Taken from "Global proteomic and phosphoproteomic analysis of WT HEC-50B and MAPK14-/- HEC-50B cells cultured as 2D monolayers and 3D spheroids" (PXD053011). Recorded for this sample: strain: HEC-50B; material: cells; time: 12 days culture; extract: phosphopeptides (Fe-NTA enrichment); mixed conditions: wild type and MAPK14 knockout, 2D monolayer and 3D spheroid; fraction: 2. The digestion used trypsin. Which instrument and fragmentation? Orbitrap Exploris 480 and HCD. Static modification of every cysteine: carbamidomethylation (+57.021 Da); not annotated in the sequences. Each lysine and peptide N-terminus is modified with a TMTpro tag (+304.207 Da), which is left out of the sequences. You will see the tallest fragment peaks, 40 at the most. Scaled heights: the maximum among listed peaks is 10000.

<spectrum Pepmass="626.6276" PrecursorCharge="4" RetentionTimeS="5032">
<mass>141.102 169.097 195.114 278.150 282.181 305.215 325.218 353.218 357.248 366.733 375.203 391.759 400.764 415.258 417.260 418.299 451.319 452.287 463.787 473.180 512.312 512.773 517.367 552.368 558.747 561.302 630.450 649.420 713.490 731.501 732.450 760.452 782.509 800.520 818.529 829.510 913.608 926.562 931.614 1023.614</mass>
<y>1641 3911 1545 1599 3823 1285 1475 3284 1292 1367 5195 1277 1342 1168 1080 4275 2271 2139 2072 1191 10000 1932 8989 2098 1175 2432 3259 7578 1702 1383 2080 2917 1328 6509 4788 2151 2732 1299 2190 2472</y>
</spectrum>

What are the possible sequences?
IVLTSLPALAVPPPT[Phospho]PTK
Reliability: 99%

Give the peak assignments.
[(141.102, "internal-PA-CO"), (169.097, "internal-PA"), (195.114, "internal-PP"), (282.181, "internal-LPA"), (305.215, "intact tag"), (353.218, "internal-PALA"), (366.733, "y4-H3PO4²⁺"), (415.258, "y5-H3PO4²⁺"), (418.299, "b1"), (451.319, "y1"), (452.287, "internal-PALAV"), (463.787, "y6-H3PO4²⁺"), (473.180, "internal-PPPT[Phospho]"), (512.312, "y7-H3PO4²⁺"), (512.773, "y6²⁺"), (517.367, "b2"), (552.368, "y2"), (561.302, "y7²⁺"), (630.450, "b3"), (649.420, "y3"), (713.490, "b4-H2O"), (731.501, "b4"), (800.520, "b5-H2O"), (818.529, "b5"), (829.510, "y5-H3PO4"), (913.608, "b6-H2O"), (926.562, "y6-H3PO4"), (931.614, "b6"), (1023.614, "y7-H3PO4")]

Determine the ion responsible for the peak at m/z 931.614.
For m/z 931.614, the assignment is b6: the first 6 residues (IVLTSL), charge 1+.

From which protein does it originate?
Deformed epidermal autoregulatory factor 1 homolog (DEAF1, O75398), residues 418 to 435.